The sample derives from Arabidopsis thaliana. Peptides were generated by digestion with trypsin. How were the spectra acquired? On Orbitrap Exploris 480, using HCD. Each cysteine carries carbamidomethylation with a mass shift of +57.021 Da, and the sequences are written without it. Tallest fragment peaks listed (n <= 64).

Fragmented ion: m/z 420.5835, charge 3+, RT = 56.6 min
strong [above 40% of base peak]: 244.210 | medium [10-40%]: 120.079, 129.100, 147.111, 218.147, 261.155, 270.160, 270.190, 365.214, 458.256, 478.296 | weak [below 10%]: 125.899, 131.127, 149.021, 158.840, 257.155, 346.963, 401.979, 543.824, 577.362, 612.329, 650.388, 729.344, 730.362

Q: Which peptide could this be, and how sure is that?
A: TKLDPGAVLFAK - 0.99

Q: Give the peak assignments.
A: 147.111 (y1+), 218.147 (y2+), 365.214 (y3+), 478.296 (y4+), 577.362 (y5+), 458.256 (b4+), 612.329 (b6+), 129.100 (y1-H2O+), 120.079 (imm. F)